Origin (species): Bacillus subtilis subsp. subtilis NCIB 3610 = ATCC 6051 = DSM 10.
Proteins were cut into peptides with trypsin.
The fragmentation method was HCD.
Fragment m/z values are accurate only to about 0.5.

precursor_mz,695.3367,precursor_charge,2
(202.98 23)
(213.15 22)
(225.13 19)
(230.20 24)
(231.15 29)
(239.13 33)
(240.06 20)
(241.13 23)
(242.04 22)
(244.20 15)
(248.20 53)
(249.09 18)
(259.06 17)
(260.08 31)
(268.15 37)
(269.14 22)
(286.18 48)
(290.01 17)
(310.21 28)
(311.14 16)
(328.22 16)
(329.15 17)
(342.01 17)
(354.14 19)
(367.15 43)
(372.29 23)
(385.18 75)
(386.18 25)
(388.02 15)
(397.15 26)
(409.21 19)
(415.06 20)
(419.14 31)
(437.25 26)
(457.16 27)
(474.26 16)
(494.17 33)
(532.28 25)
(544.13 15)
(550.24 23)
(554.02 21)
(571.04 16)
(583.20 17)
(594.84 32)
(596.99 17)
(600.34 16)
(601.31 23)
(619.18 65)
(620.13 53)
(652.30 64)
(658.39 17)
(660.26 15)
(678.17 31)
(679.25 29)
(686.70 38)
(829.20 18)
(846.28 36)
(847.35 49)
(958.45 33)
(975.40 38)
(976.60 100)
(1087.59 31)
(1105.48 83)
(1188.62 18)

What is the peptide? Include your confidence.
SPTEENISFHTK - 99%

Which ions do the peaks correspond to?
248.20 -> y2; 385.18 -> y3; 532.28 -> y4; 619.18 -> y5; 846.28 -> y7; 975.40 -> y8; 652.30 -> y11++; 286.18 -> b3; 415.06 -> b4; 544.13 -> b5; 658.39 -> b6; 231.15 -> y2-NH3; 601.31 -> y5-H2O; 268.15 -> b3-H2O; 397.15 -> b4-H2O; 367.15 -> y6++ or y3-H2O; 686.70 -> precursor-H2O++; 386.18 -> y3 13C

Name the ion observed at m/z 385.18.
The peak at m/z 385.18 comes from y3, that is, the last 3 residues (HTK), charge 1+.